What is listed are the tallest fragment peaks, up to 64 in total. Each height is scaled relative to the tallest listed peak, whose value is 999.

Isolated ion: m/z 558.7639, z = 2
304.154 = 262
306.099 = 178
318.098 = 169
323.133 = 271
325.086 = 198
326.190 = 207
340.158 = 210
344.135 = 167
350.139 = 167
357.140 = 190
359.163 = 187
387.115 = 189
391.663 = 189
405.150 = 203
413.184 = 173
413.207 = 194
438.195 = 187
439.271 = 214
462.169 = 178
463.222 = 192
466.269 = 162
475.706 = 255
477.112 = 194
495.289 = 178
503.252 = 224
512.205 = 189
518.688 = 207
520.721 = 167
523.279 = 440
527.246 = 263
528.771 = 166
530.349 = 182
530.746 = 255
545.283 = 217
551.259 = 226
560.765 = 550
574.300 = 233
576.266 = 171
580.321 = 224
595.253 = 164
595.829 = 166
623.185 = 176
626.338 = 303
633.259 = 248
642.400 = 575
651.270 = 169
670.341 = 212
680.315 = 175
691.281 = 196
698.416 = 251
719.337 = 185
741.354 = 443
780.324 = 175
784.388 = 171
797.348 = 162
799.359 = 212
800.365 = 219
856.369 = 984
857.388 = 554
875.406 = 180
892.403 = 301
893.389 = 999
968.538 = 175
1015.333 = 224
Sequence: no reliable match
Observed mass: 1115.513 Da

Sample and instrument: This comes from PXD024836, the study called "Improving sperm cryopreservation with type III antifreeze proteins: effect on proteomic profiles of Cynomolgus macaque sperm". Recorded for this sample: organism: Macaca fascicularis; material: sperm. Protease for the digest: trypsin. For these measurements the instrument was timsTOF Pro.